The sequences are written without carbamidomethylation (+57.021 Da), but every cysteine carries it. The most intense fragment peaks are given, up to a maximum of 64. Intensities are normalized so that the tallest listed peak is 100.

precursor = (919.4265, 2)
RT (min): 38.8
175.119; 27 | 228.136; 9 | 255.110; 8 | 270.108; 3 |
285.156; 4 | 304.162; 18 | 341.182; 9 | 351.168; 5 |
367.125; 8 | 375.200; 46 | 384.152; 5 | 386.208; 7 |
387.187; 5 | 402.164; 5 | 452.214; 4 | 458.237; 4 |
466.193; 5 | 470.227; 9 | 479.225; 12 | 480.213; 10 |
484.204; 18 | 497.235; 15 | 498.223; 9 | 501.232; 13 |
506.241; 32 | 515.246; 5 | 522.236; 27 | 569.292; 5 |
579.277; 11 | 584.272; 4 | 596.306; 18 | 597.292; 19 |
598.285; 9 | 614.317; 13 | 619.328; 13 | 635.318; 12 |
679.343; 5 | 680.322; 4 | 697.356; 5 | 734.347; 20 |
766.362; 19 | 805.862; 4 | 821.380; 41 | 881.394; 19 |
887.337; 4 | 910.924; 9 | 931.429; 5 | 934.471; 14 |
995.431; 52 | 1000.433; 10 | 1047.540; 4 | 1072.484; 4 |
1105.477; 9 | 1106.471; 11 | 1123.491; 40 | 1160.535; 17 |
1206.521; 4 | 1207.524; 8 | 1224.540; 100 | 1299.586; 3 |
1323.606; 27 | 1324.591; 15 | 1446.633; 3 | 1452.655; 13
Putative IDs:
#1 INGTEVTQNDM(ox)IMAER (confidence 65%)
#2 INGTEVTQNDMIM(ox)AER (confidence 30%)
The doubt is over which residue is modified.
Assigned peaks under the best match:
mz,ion
1224.540,y10
995.431,y8
375.200,y3
1123.491,y9
506.241,y4
1323.606,y11
175.119,y1
766.362,y6
597.292,b6-NH3
881.394,y7
596.306,b6-H2O
304.162,y2
1160.535,y10-CH4SO
497.235,b5-H2O
619.328,y5
1452.655,y12
614.317,b6
1106.471,y9-NH3
228.136,b2
498.223,y8(2+)
1105.477,y9-H2O
910.924,precursor-NH3(2+)
1207.524,y10-NH3
386.208,b4
515.246,b5
697.356,b7-H2O
931.429,y8-CH4SO
387.187,int. GTEV
402.164,int. NGTE
1206.521,y10-H2O
285.156,b3
1072.484,b10
805.862,y14(2+)
1446.633,b13-NH3

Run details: The biological material was derived from Homo sapiens. The protease used was trypsin. Fragmented by HCD.